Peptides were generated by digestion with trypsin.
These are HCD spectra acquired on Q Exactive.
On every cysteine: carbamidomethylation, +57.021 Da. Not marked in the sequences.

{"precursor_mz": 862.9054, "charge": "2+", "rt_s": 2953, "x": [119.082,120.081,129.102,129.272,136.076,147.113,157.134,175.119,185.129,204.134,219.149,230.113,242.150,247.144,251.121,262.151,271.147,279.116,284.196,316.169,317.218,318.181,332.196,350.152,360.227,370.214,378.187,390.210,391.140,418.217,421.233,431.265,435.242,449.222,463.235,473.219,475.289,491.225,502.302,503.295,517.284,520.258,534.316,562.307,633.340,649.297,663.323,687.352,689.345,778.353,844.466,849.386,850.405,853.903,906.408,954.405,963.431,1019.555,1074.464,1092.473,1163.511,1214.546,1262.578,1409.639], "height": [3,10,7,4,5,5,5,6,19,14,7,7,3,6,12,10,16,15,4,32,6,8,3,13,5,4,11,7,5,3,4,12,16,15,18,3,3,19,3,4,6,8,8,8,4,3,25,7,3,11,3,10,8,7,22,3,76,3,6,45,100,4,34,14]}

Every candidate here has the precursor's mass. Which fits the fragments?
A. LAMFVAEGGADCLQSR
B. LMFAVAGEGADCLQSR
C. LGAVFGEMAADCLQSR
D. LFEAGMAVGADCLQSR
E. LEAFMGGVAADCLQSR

A, namely LAMFVAEGGADCLQSR. Count the b and y ions that match: 18 for A, 14 for B, 8 for C, 9 for D and 8 for E.

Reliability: firm, 99%
What each peak is: y11+ at 1163.511; y9+ at 963.431; y10+ at 1092.473; y12+ at 1262.578; b3+ at 316.169; y5+ at 663.323; y8+ at 906.408; b2+ at 185.129; b4+ at 463.235; a4+ at 435.242; int(AMFV) at 449.222; int(MF) at 279.116; y13+ at 1409.639; int(AMF) at 350.152; int(MF-CO) at 251.121; y6+ at 778.353; int(MFV) at 378.187; y2+ at 262.151; Imm-F at 120.081; y7+ at 849.386; b5+ at 562.307; int(FVA) at 318.181; int(FV-CO) at 219.149; precursor-H2O++ at 853.903; y3+ at 390.210; y10-H2O+ at 1074.464; y1+ at 175.119; int(FV) at 247.144; a2+ at 157.134; y4+ at 503.295; b6+ at 633.340; y9-H2O++ at 473.219; int(LQ) at 242.150